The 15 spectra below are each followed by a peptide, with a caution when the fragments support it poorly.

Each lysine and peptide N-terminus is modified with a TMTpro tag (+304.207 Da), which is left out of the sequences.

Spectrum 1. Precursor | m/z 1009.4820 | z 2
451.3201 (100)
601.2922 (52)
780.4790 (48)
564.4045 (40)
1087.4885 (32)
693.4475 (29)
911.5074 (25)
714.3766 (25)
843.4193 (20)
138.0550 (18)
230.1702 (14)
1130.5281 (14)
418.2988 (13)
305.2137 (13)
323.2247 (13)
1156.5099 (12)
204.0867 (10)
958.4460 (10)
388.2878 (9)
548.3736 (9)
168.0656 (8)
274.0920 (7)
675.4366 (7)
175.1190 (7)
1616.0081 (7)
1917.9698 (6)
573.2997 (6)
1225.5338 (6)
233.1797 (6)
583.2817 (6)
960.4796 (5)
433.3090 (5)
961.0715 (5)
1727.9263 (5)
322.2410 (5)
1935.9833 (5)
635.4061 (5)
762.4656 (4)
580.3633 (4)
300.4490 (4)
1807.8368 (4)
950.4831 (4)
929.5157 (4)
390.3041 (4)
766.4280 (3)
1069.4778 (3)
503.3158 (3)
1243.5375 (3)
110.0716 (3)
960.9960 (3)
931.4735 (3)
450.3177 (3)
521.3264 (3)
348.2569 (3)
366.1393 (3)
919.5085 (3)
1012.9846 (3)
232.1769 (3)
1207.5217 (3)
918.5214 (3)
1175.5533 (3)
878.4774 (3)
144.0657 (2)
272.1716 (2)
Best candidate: QEMT[Phospho]GVGAS[Phospho]LEK [70%]; or anything else [30%]
Marked peaks: y1 = 451.3201; y2 = 580.3633; y3 = 693.4475; b7 = 1087.4885; y1-H2O = 433.3090; y3-H2O = 675.4366; y4-H3PO4 = 762.4656; y4-NH3 = 843.4193; b7-H2O = 1069.4778; whole tag = 305.2137

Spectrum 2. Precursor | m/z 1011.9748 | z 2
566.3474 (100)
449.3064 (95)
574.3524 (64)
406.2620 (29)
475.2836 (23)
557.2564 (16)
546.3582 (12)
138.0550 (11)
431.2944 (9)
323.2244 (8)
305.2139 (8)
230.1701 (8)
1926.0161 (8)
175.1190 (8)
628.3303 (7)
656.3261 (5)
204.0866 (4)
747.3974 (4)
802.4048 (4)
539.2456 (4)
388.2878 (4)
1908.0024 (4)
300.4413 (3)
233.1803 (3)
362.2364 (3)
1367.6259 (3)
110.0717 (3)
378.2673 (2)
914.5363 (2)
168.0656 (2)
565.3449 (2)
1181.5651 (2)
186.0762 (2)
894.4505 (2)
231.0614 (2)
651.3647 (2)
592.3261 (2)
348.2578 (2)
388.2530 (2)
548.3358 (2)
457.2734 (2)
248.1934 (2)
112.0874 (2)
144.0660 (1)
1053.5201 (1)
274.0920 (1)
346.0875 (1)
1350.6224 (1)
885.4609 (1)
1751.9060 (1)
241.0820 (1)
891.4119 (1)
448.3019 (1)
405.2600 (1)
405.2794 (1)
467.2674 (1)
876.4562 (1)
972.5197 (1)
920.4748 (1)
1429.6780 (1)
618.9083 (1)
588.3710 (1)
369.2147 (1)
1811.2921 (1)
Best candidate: no peptide assigned

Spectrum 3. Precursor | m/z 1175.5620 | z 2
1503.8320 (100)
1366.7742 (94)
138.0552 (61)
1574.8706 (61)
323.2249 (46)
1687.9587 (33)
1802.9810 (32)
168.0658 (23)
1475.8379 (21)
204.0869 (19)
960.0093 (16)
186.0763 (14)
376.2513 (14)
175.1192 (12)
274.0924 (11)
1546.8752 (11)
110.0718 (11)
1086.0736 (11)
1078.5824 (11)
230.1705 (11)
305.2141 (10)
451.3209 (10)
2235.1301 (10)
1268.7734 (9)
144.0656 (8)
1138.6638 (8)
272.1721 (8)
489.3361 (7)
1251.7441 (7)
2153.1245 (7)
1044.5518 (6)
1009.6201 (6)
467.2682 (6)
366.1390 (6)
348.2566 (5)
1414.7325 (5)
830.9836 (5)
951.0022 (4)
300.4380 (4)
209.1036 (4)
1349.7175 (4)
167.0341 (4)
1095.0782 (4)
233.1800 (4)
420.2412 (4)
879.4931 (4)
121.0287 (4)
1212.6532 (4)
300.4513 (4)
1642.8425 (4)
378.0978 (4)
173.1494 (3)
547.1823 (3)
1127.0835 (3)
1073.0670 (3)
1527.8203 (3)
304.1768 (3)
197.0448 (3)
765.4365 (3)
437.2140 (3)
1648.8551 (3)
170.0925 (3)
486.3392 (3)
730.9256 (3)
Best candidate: no reliable match

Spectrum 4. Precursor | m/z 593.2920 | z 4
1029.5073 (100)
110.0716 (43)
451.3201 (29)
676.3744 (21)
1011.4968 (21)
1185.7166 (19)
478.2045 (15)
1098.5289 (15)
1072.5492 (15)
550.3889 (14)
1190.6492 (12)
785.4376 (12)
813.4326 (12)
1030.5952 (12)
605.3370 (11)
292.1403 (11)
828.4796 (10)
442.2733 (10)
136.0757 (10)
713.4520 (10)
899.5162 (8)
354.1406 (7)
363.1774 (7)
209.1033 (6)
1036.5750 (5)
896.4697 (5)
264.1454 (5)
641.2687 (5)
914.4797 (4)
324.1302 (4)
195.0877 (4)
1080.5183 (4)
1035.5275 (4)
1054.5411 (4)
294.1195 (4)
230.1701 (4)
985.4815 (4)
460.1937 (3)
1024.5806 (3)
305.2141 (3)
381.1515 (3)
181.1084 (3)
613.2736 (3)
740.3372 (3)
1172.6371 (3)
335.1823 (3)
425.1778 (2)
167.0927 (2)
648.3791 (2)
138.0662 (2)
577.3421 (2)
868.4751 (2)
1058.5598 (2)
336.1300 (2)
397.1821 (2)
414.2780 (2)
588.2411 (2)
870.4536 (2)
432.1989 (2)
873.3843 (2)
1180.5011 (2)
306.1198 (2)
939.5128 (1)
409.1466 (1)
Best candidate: no reliable match

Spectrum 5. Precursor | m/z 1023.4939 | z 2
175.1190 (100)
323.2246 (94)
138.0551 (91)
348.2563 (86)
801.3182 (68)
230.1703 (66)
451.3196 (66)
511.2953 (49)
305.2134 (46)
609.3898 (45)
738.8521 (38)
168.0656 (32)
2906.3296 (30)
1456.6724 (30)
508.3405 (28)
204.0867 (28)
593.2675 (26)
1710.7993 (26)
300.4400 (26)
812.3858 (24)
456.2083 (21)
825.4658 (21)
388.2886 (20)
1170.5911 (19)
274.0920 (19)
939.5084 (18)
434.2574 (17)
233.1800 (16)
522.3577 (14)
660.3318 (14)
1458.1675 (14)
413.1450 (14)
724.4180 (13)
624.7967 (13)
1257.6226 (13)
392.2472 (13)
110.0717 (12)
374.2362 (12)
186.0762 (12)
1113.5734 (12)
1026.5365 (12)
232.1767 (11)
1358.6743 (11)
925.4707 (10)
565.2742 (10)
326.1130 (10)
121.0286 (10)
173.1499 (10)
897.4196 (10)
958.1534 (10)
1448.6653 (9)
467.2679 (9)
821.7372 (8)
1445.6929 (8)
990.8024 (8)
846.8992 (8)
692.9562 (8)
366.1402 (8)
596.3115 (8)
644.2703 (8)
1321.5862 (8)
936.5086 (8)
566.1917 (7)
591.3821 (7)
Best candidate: SMVAVM[Oxidation]DS[Phospho]DTTGK [50%]; or SM[Oxidation]VAVMDS[Phospho]DTTGK [20%]; or anything else [30%]
Marked peaks under the best match: y1 = 451.3196; y2 = 508.3405; y3 = 609.3898; y5 = 825.4658; b1 = 392.2472; y3-H2O = 591.3821; whole tag = 305.2134

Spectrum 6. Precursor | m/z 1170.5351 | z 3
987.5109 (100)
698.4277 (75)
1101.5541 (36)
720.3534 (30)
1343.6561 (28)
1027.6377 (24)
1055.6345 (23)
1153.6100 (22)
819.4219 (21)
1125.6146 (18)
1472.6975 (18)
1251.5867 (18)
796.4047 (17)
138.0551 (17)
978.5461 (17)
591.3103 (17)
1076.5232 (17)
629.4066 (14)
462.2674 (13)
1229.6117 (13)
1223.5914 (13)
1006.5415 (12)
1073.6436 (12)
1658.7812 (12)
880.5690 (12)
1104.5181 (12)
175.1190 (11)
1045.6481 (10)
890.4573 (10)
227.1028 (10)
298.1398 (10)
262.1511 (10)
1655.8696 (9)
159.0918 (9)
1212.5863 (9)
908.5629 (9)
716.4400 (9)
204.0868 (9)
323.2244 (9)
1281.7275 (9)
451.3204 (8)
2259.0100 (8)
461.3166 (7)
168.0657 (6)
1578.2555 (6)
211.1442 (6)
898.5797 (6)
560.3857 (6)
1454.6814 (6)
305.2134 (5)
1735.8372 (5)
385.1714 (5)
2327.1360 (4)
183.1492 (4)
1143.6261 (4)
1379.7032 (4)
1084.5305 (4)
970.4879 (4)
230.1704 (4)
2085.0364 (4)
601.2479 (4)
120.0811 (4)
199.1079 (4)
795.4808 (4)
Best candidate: RVS[Phospho]S[Phospho]PLFPEASSEWENQNPAVEETVSR [99%]
Marked peaks: y1 = 175.1190; y2 = 262.1511; y4 = 462.2674; y5 = 591.3103; y6 = 720.3534; y7 = 819.4219; y8 = 890.4573; y9 = 987.5109; y10 = 1101.5541; y11 = 1229.6117; y12 = 1343.6561; y13 = 1472.6975; y14 = 1658.7812; y20 = 2259.0100; b1 = 461.3166; b2 = 560.3857; b6 = 1104.5181; b7 = 1251.5867; y9-NH3 = 970.4879; y10-NH3 = 1084.5305; y11-NH3 = 1212.5863; y13-H2O = 1454.6814; b3-H3PO4 = 629.4066; b4-H3PO4 = 796.4047; b6-H3PO4 = 1006.5415; b7-H3PO4 = 1153.6100; b9-H3PO4 = 1379.7032; a6 = 1076.5232; a7 = 1223.5914; int PL-CO = 183.1492; int PE-CO = 199.1079; int PL = 211.1442; int PE = 227.1028; int PEA = 298.1398; int PEAS = 385.1714; int PEASSE = 601.2479; F immonium = 120.0811; W immonium = 159.0918; whole tag = 305.2134

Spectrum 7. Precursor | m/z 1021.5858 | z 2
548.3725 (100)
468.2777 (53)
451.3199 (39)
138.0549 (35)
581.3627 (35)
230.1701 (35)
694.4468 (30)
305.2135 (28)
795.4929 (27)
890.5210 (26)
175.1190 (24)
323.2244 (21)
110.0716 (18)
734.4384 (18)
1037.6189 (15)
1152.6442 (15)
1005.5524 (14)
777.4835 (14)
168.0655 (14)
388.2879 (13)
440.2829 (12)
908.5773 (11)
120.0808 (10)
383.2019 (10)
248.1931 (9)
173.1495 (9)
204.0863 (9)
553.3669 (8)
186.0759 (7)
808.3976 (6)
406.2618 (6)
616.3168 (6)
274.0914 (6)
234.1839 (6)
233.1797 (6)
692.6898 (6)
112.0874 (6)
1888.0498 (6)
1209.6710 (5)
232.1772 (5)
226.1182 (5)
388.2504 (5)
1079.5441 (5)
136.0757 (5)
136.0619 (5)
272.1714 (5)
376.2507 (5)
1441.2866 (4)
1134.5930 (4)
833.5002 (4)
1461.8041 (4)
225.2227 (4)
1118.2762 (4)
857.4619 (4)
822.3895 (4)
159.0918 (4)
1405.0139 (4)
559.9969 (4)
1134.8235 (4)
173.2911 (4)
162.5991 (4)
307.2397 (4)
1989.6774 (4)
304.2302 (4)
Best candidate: no reliable match

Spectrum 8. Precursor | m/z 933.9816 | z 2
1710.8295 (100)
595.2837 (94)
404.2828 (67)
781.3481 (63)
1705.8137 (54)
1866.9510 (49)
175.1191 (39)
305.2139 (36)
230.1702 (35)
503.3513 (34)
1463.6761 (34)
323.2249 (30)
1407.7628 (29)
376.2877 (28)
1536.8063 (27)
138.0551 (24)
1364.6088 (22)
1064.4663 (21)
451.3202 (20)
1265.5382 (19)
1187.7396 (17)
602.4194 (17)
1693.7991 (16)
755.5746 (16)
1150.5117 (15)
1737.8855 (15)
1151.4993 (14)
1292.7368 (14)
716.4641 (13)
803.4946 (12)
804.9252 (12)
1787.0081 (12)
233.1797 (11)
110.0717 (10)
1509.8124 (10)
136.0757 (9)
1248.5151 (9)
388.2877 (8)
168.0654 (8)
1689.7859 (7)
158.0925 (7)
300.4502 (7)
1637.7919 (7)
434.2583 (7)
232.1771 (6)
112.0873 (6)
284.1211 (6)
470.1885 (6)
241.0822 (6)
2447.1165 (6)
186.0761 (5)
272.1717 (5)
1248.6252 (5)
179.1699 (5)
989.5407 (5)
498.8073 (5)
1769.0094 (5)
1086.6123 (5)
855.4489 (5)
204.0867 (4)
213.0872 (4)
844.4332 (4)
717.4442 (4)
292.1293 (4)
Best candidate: VVVNSPANADYQER at M+1 [25%]; or VVVQRVY[Phospho]SLPS[Phospho]R [20%]; or VVVQRVYS[Phospho]LPS[Phospho]R [15%]; or VVVQRVY[Phospho]S[Phospho]LPSR [5%]; or anything else [35%]
Marked peaks under the best match: y1 = 175.1191; y4 = 595.2837; y6 = 781.3481; y10 = 1150.5117; b1 = 404.2828; b2 = 503.3513; b3 = 602.4194; b4 = 716.4641; b5 = 803.4946; y1-NH3 = 158.0925; a1 = 376.2877; R-NH3 immonium = 112.0873; Y immonium = 136.0757; whole tag = 305.2139

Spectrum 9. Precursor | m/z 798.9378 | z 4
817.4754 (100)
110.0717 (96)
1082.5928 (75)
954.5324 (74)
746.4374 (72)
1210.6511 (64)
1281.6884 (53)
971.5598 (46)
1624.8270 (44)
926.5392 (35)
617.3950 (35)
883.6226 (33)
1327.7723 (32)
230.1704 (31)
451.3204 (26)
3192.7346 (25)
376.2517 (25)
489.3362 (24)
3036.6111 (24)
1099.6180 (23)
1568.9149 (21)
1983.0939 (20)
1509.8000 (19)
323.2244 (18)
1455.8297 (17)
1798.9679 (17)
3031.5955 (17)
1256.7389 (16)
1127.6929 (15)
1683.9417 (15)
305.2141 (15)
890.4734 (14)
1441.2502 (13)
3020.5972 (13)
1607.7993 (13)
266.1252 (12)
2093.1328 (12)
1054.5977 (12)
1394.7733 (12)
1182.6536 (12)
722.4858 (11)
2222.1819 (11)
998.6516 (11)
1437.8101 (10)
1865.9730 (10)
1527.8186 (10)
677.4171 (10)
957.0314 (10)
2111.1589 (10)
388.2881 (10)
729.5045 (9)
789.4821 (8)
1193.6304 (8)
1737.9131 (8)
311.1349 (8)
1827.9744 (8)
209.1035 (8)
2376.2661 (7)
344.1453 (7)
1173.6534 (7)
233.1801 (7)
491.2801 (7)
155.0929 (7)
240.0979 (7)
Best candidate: unassigned

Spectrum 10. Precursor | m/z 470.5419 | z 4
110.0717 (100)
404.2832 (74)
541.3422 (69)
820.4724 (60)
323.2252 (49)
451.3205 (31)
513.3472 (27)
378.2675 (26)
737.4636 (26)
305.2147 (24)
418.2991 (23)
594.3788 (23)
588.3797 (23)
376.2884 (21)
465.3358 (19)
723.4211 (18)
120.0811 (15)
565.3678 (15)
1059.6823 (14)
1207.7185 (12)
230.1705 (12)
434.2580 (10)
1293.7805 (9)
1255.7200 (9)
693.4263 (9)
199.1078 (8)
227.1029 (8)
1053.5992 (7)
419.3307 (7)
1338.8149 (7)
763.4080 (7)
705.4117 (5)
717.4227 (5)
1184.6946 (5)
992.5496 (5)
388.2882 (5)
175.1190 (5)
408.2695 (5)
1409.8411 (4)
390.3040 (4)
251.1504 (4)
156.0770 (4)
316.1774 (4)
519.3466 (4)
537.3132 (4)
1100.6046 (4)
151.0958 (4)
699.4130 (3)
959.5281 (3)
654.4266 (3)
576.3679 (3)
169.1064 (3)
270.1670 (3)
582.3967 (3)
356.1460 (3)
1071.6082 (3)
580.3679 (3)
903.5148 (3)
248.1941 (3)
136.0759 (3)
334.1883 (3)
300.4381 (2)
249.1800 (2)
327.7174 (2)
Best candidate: unidentified

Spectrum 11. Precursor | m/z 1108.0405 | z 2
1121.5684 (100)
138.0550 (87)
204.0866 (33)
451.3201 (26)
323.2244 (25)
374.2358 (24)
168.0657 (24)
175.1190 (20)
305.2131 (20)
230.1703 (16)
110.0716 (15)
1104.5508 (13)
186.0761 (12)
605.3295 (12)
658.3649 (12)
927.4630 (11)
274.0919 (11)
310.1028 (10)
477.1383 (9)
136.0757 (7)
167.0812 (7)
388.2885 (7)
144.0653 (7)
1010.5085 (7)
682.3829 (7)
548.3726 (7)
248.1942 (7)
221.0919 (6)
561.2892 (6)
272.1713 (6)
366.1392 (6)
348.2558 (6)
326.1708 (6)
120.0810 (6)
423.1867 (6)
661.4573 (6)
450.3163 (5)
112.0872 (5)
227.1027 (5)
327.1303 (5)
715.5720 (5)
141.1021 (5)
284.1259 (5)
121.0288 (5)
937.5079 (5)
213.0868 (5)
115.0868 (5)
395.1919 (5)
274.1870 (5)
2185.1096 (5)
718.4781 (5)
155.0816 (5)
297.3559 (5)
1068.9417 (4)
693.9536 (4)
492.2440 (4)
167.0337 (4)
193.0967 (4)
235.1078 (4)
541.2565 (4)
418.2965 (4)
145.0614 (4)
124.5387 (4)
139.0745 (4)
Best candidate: unknown

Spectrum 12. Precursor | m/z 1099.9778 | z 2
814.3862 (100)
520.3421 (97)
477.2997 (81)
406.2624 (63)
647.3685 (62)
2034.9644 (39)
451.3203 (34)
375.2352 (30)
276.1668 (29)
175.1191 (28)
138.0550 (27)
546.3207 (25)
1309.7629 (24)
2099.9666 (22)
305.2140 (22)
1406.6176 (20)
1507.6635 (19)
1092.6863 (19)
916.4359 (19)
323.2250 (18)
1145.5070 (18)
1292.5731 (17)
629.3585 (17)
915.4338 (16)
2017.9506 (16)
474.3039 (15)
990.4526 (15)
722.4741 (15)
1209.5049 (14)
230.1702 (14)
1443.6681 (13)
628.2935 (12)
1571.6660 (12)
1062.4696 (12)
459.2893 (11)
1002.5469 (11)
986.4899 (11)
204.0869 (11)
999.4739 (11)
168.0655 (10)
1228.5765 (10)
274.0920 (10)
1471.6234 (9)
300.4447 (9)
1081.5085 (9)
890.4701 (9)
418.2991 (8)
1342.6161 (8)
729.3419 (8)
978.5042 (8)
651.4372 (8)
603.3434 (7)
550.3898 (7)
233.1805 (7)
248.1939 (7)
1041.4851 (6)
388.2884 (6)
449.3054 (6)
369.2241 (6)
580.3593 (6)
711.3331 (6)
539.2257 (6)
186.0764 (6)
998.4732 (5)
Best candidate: unassigned

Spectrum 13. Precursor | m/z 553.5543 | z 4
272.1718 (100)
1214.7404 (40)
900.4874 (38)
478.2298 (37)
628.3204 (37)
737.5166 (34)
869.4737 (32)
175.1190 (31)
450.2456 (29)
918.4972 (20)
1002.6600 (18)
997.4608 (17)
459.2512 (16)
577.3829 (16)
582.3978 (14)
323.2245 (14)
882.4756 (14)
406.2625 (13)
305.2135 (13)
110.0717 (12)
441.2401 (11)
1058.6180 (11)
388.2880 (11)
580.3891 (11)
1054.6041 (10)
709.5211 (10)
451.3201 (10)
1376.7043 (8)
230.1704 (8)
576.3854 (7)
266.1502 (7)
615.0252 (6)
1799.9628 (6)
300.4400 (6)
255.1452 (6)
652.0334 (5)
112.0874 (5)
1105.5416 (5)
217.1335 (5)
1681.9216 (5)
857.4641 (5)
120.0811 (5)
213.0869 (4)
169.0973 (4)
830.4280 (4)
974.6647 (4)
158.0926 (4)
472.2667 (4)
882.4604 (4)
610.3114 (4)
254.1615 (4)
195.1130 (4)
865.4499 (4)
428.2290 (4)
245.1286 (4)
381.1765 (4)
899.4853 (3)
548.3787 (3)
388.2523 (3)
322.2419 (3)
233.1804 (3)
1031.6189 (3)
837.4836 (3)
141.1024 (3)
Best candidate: KPPAPDPFARSS[Phospho]PR [85%]; or KPPAPDPFARS[Phospho]SPR [5%]
Marked peaks under the best match: y1 = 175.1190; y2 = 272.1718; y8 = 997.4608; b1 = 737.5166; b4 = 1002.6600; b6 = 1214.7404; y1-NH3 = 158.0926; y2-H2O = 254.1615; y2-NH3 = 255.1452; y4-H3PO4 = 428.2290; y8-H3PO4 = 899.4853; y8-H3PO4++ = 450.2456; y13-H3PO4 = 1376.7043; a1 = 709.5211; a4 = 974.6647; int PPA = 266.1502; int PAPD = 381.1765; int PFAR = 472.2667; int PPAPD = 478.2298; R-NH3 immonium = 112.0874; F immonium = 120.0811; whole tag = 305.2135

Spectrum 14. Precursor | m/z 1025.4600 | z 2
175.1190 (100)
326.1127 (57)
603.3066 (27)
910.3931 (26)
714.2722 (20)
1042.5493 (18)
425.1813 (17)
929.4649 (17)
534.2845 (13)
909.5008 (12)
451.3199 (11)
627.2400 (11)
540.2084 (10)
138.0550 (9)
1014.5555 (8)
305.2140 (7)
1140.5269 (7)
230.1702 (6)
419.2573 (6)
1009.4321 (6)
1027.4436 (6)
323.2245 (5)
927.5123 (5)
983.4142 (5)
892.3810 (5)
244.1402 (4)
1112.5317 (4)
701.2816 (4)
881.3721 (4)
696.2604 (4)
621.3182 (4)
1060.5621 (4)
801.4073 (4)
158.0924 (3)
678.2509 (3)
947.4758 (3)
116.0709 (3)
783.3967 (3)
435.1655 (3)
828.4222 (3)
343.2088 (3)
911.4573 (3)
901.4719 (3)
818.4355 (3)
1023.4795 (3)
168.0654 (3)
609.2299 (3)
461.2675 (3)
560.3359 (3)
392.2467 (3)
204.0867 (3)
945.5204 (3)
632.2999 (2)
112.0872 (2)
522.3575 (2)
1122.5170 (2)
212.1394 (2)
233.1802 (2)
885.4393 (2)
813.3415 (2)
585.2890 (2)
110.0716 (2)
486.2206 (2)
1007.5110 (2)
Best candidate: no confident match

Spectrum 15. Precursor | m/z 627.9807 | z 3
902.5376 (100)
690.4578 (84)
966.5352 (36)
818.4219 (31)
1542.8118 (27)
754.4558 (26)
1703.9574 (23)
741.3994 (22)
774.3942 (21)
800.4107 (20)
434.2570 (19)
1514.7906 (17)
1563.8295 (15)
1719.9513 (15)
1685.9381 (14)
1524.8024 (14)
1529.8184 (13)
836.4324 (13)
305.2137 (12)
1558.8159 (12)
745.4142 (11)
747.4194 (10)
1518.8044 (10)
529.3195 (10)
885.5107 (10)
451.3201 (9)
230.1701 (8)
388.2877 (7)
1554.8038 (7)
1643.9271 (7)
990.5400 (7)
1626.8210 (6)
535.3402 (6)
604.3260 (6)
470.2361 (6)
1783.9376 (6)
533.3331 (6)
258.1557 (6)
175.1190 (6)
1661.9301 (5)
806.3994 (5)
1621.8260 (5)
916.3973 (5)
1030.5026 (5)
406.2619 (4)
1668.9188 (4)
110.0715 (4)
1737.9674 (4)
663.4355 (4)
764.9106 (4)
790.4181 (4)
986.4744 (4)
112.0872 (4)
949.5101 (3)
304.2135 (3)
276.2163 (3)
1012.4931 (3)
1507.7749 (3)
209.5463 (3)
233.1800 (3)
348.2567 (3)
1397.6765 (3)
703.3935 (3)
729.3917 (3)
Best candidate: ETS[Phospho]VDPDM[Oxidation]RK [55%]; or ET[Phospho]SVDPDM[Oxidation]RK [40%]
Marked peaks under the best match: y1 = 451.3201; y2++ = 304.2135; y3 = 754.4558; y5 = 966.5352; b1 = 434.2570; b5 = 916.3973; y3-CH4SO = 690.4578; y5-CH4SO = 902.5376; y5-NH3 = 949.5101; b3-H3PO4 = 604.3260; b4-H3PO4 = 703.3935; b5-H3PO4 = 818.4219; b7-H3PO4 = 1030.5026; a1 = 406.2619; R-NH3 immonium = 112.0872; whole tag = 305.2137

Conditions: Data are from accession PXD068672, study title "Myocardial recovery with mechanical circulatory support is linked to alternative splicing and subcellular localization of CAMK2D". Sample from Homo sapiens. The proteins underwent trypsin digestion. Which instrument? Q Exactive HF-X. Fragments with a clear isotope pattern were recalculated as singly charged ions.